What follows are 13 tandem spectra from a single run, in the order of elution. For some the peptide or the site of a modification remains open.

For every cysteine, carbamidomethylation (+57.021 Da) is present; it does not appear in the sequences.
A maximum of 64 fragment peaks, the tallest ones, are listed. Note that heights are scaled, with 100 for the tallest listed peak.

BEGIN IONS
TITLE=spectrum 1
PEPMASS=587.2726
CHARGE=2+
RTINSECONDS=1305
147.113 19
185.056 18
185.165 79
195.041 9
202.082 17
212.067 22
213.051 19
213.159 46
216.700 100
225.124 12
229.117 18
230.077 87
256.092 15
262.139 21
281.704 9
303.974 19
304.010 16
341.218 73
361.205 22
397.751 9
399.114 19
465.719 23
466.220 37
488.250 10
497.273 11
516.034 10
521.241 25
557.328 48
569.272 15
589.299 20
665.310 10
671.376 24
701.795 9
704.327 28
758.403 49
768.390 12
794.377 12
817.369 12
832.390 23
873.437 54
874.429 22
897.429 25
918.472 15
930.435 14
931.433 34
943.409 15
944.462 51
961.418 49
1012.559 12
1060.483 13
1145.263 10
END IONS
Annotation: {"y_1 +K": 147.113, "y_2 +D": 262.139, "y_3 +V": 361.205, "y_5 +PV": 557.328, "y_6 +N": 671.376, "y_7 +S": 758.403, "y_8 +D": 873.437, "y_9 +A": 944.462, "b_2 +DN": 230.077, "y_10-NH3 2+": 521.241, "b_2-H2O": 212.067, "b_2-NH3": 213.051, "b_4-NH3": 399.114, "a_2": 202.082}
Hits:
1) DNADSNPVVDK | 99%
Taxon: Bos taurus

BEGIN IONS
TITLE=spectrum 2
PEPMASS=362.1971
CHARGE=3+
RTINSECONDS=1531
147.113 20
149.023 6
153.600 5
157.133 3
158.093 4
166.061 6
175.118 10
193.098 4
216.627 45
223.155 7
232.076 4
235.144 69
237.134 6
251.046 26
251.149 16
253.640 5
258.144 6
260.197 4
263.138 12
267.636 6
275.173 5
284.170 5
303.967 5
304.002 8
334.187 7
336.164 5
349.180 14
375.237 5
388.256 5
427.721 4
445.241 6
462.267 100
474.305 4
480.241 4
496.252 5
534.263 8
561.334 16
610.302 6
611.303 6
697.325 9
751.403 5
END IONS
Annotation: {"y_1 +K": 147.113, "y_2 +Q": 275.173, "y_3 +L": 388.256, "y_6 +AEY": 751.403, "b_3 +PVH": 334.187, "b_5 +AE": 534.263, "b_5 2+": 267.636, "b_6 +Y": 697.325, "y_2-NH3": 258.144}
Hits:
1) PVHAEYLQK | 70%

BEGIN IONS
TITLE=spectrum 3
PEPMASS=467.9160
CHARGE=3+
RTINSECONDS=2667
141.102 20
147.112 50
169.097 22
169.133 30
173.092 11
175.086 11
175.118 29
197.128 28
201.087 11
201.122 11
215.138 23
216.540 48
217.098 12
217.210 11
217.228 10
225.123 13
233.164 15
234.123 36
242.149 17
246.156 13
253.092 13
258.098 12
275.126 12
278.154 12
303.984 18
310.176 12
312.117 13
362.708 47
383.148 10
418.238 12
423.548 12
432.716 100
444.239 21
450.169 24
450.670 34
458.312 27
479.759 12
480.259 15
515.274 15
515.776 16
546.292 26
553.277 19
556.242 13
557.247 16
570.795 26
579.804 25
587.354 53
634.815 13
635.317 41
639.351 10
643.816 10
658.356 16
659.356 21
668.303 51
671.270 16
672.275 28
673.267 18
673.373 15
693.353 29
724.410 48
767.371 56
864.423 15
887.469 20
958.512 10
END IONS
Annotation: {"y_1 +R": 175.118, "y_2 +A": 246.156, "y_4 +LV": 458.312, "y_5 +E": 587.354, "y_6 +H": 724.410, "y_6 2+": 362.708, "y_7 +Y": 887.469, "y_7 2+": 444.239, "y_8 +A": 958.512, "y_8 2+": 479.759, "y_9 2+ +A": 515.274, "y_10 2+ +E": 579.804, "y_11 2+ +Q": 643.816, "b_2 +LQ": 242.149, "y_10-H2O 2+": 570.795, "y_11-H2O 2+": 634.815, "y_11-NH3 2+": 635.317, "b_2-NH3": 225.123, "y_8 2+ isotope": 480.259, "y_9 2+ isotope": 515.776}
Hits:
1) LQEAAYHELVAR as its M+2 isotope | 99%
Taxon: Bos taurus

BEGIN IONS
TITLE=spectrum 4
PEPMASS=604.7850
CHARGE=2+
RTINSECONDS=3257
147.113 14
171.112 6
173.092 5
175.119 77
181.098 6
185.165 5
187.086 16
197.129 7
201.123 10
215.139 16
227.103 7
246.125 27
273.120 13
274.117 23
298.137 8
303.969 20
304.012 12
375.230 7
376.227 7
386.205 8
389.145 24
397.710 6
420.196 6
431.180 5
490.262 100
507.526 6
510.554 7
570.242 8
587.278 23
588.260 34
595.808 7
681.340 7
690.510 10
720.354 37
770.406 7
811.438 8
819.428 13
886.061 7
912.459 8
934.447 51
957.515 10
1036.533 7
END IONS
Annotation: {"y_1 +R": 175.119, "y_3 +SL": 375.230, "y_6 +SEE": 720.354, "y_7 +V": 819.428, "y_8 +D": 934.447, "b_2 +SW": 274.117, "b_3 +D": 389.145, "a_2": 246.125, "int. DVSE": 431.180}
Hits:
1) SWDVSEESLR as its M+1 isotope | 99%
Taxon: Bos taurus

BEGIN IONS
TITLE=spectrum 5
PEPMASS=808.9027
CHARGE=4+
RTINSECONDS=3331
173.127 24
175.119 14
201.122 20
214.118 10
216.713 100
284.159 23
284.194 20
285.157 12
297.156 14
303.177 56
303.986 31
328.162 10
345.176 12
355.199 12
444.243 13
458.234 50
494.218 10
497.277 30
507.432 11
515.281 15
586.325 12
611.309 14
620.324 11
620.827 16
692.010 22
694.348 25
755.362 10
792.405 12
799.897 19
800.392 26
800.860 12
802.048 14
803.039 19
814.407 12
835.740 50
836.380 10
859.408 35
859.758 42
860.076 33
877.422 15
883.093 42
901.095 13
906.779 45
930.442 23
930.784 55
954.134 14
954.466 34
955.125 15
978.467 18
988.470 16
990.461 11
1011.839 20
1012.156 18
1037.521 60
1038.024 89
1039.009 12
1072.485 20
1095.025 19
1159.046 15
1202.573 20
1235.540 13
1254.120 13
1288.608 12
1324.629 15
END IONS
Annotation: {"y_1 +R": 175.119, "y_2 +Q": 303.177, "y_11 2+": 620.324, "y_18 2+": 1037.521, "y_18 3+": 692.010, "y_19 2+ +D": 1095.025, "y_20 2+ +Q": 1159.046, "y_21 2+ +S": 1202.573, "y_21 3+": 802.048, "y_22 3+ +T": 835.740, "y_23 2+ +A": 1288.608, "y_23 3+": 859.408, "y_24 3+ +A": 883.093, "y_25 3+ +A": 906.779, "y_26 3+ +A": 930.442, "y_27 3+ +A": 954.134, "b_2 +VT": 201.122, "b_5 +TAA": 444.243, "b_6 +A": 515.281, "b_7 +A": 586.325, "y_6-H2O 2+": 328.162, "y_11-H2O 2+": 611.309, "b_3-H2O": 284.159, "b_4-H2O": 355.199, "b_6-H2O": 497.277, "b_20-H2O 2+": 988.470, "a_2": 173.127, "int. AAA": 214.118, "int. AAAA": 285.157, "int. TTAA": 345.176, "y_11 2+ isotope": 620.827, "y_26 3+ isotope": 930.784, "y_27 3+ isotope": 954.466, "y_18 2+ isotope": 1038.024}
Hits:
1) VTTAAAAAATSQDPEQHLTELREPAPGTN[Deamidated]QR | 85%
Taxon: Bos taurus

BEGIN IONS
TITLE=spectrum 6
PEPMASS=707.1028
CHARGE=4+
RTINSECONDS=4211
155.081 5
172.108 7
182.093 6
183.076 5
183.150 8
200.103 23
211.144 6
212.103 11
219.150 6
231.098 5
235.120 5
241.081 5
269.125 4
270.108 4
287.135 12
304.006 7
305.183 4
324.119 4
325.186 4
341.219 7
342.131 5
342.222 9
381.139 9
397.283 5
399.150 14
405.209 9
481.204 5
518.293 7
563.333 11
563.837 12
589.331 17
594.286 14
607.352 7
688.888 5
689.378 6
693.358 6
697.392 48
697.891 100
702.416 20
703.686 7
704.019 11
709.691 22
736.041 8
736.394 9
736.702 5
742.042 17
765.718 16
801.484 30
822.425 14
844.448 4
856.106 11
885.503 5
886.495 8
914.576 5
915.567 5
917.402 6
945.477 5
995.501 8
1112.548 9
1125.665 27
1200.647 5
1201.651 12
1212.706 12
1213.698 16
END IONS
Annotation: {"y_18 2+": 995.501, "y_19 3+ +H": 709.691, "y_20 2+ +P": 1112.548, "y_20 3+": 742.042, "y_21 3+ +A": 765.718, "y_23 3+ +GL": 822.425, "y_24 3+ +T": 856.106, "b_2-H2O": 241.081, "b_3-H2O": 342.131, "b_4-H2O": 399.150, "a_2": 231.098}
Hits:
1) EETGLAPHTSDSESGRLPEEIILSEK as its M+1 isotope | 60%

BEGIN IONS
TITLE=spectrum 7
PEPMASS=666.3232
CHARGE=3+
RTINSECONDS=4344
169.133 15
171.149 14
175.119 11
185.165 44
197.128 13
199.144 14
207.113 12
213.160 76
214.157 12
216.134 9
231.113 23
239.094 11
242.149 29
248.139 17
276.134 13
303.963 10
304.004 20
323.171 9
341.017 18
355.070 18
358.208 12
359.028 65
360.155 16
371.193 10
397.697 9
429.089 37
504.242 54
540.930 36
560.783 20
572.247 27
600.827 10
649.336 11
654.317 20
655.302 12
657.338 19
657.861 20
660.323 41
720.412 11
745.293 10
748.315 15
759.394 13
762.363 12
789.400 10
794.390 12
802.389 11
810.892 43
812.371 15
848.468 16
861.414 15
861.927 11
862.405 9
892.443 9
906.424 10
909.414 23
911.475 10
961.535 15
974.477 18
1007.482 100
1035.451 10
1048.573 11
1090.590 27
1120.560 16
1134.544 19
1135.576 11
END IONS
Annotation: {"y_3 +PNK": 358.208, "y_6 +ANN": 657.338, "y_7 +H": 794.390, "y_7 2+": 397.697, "y_8 +D": 909.414, "y_13 2+": 762.363, "y_14 2+ +P": 810.892, "y_14 3+": 540.930, "y_15 2+ +T": 861.414, "b_2 +QF": 276.134, "y_14-NH3 2+": 802.389, "b_3-NH3": 360.155, "b_6-H2O": 745.293, "a_2": 248.139, "parent-H2O 3+": 660.323}
Hits:
1) QFTPCQ[Deamidated]LLVDHANNPNK | 85%

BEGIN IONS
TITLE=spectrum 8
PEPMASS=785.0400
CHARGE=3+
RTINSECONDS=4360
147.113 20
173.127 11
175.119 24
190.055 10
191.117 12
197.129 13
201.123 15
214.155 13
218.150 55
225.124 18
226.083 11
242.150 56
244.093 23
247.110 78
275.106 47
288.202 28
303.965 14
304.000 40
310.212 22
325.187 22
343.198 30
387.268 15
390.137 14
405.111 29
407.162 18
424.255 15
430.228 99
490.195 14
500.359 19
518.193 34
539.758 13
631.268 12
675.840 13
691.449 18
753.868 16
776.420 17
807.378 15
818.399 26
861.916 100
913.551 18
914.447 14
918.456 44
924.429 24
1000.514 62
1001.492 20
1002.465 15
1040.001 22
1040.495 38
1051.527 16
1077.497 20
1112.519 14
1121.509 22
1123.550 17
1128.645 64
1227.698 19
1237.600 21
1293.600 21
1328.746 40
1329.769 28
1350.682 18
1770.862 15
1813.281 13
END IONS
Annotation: no ion series assigned
Hits: no confident match

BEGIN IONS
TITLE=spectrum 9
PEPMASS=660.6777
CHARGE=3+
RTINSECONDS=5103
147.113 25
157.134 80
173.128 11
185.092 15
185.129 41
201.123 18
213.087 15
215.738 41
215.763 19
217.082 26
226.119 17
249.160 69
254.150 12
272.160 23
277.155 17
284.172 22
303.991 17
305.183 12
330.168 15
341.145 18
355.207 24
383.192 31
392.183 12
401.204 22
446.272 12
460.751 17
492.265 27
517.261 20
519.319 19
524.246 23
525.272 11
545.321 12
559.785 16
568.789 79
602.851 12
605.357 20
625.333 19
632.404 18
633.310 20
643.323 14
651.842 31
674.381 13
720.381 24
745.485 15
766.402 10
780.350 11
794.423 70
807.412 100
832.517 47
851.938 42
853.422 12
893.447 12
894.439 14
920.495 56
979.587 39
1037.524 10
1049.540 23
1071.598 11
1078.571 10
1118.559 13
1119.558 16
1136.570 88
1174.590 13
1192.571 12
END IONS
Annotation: {"y_1 +K": 147.113, "y_3 +AS": 305.183, "y_5 +PD": 517.261, "y_14 2+": 794.423, "y_15 2+ +D": 851.938, "b_2 +YL": 277.155, "b_3 +D": 392.183, "a_2": 249.160}
Hits:
1) YLDPEYIDRIALPDASK as its M+1 isotope | 85%
Taxon: Bos taurus

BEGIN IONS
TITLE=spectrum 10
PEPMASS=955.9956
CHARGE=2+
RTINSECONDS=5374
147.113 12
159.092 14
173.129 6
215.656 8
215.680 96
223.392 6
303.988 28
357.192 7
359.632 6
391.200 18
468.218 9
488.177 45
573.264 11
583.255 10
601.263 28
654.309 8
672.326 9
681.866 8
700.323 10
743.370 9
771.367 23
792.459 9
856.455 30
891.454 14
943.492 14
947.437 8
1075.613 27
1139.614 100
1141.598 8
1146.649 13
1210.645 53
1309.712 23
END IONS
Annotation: {"y_1 +K": 147.113, "y_3 +PM[Oxidation]": 391.200, "y_8": 856.455, "y_9 +S": 943.492, "y_11 +PV": 1139.614, "y_12 +A": 1210.645, "y_13 +V": 1309.712, "b_4": 488.177, "b_5 +L": 601.263, "b_6 +V": 700.323, "b_7 +A": 771.367, "y_8-CH4SO": 792.459, "y_11-CH4SO": 1075.613, "y_12-CH4SO": 1146.649, "b_5-H2O": 583.255, "a_5": 573.264, "a_7": 743.370, "int. WGL": 357.192, "W immonium": 159.092}
Hits:
1) DEWGLVAPVSPGPLTPM[Oxidation]K as its M+1 isotope | 70%
2) DEWGLVAPVSPGPLTP[Oxidation]MK as its M+1 isotope | 15%
3) DEWGLVAPVSP[Oxidation]GPLTPMK as its M+1 isotope | 5%
The peaks do not settle the modification site.
Taxon: Bos taurus

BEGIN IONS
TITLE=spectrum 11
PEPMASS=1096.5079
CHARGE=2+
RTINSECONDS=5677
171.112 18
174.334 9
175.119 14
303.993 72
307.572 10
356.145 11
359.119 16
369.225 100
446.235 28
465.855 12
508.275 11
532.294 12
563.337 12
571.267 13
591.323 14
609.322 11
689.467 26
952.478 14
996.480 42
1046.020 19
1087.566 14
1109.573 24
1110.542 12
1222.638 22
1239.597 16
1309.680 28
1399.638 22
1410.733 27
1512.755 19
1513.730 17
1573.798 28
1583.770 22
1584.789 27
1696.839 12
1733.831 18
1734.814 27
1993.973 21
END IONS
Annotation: {"y_1 +R": 175.119, "y_3 +PP": 369.225, "y_4 +Y": 532.294, "y_8": 996.480, "y_9 +I": 1109.573, "y_10 +L": 1222.638, "y_11 +S": 1309.680, "y_12 +T": 1410.733, "y_13 +Y": 1573.798, "y_14 +C": 1733.831, "b_4": 359.119}
Hits:
1) DGEGVCYTSLISDVYYPPR as its M+1 isotope | 99%
Taxon: Bos taurus

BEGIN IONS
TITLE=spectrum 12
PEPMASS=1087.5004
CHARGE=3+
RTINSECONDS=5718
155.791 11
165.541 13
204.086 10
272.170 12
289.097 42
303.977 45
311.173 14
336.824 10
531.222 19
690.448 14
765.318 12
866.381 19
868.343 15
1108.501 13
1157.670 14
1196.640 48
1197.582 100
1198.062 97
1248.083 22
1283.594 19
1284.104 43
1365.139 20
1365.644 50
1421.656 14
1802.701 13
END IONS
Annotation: {"y_11": 1196.640, "y_22 2+": 1197.582, "y_23 2+ +T": 1248.083, "y_24 2+ +A": 1283.594, "y_25 2+ +Y": 1365.139, "b_3 +AGC": 289.097, "b_5 +LE": 531.222, "b_7 +YA": 765.318, "b_8 +T": 866.381, "y_24 2+ isotope": 1284.104, "y_25 2+ isotope": 1365.644}
Hits:
1) AGCLEYATPQGEDCGHAFVPAFITTSAFNK as its M+1 isotope | 60%

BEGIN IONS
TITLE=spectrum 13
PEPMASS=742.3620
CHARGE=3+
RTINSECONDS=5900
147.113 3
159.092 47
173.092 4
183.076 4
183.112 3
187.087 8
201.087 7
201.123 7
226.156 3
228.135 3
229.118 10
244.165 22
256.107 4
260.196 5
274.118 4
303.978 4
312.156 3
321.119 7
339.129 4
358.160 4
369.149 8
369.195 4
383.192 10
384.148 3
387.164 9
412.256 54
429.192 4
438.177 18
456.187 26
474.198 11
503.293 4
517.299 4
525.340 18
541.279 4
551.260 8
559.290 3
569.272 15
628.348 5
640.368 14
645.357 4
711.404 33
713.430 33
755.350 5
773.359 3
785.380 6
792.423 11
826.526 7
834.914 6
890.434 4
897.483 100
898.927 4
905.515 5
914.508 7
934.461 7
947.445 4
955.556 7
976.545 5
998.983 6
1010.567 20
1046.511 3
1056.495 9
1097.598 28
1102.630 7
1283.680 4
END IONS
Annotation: {"y_1 +K": 147.113, "y_2 +L": 260.196, "y_5 +AGE": 517.299, "y_6 +Q": 645.357, "y_7 +F": 792.423, "y_8 +L": 905.515, "y_9 +A": 976.545, "y_15 2+": 834.914, "y_17 2+ +AQ": 934.461, "y_18 2+ +E": 998.983, "y_19 2+ +D": 1056.495, "b_2 +ID": 229.118, "b_3 +E": 358.160, "y_16-NH3 2+": 890.434, "a_2": 201.123}
Hits:
1) IDEAQVEQDAQALFQAGELK with a sodium ion in place of a proton (+21.982 Da) (unlocalised) | 40%

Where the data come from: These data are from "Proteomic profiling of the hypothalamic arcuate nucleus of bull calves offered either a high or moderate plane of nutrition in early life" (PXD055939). Sample source (organism): Bos taurus. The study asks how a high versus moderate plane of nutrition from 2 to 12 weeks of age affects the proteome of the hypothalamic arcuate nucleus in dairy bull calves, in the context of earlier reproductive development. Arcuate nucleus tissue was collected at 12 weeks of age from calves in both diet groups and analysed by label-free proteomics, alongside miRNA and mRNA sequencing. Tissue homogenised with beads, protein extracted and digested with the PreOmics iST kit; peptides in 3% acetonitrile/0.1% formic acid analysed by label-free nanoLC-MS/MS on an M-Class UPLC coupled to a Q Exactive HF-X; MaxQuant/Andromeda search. The sample: material: hypothalamic arcuate nucleus. Digested with trypsin. MS/MS fragmentation: HCD.